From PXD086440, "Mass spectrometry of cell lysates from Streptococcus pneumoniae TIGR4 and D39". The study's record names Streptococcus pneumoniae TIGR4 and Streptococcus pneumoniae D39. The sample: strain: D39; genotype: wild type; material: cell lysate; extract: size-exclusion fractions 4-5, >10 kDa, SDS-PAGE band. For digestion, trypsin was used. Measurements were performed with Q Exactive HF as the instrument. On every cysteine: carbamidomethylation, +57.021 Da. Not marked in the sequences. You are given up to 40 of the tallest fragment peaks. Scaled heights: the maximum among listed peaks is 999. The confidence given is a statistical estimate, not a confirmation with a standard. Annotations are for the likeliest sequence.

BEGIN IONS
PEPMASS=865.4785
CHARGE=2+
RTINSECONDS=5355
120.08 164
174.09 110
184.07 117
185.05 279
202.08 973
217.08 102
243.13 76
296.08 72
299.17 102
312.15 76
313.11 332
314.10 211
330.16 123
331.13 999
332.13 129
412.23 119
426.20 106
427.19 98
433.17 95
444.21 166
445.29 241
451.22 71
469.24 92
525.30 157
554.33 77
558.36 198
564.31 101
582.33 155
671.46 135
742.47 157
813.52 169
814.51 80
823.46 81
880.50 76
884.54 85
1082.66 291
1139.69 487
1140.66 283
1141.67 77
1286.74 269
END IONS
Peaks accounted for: 445.29 [y4] | 558.36 [y5 +I] | 742.47 [y7 +AL] | 813.52 [y8 +A] | 884.54 [y9 +A] | 1082.66 [y11 +PT] | 1139.69 [y12 +G] | 1286.74 [y13 +F] | 202.08 [b2 +NS] | 331.13 [b3 +E] | 444.21 [b4 +L] | 184.07 [b2-18] | 185.05 [b2-17] | 313.11 [b3-18] | 314.10 [b3-17] | 426.20 [b4-18] | 427.19 [b4-17] | 174.09 [a2] | 217.08 [internal SE] | 243.13 [internal EL] | 299.17 [internal INA] | 312.15 [internal SEL-18] | 330.16 [internal SEL] | 525.30 [internal PTAAAL] | 120.08 [Imm-F]
Match: NSELFGPTAAALINAIK
Match probability: 0.99
Modified residues: none
Elemental formula: C78H128N20O24
Precursor mass error: +0.8 ppm
Intensity explained: 79%
Backbone bonds with an ion: 10 of 16
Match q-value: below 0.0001
Protein match: UPF0371 protein SPD_0310 (SPD_0310, Q04MC1)
Protein positions: 374-390
Organism: Streptococcus pneumoniae
Measured neutral mass: 1728.942 Da
Stretches of unproven order: N1-S2, P7-T8, A11-L12, N14-K17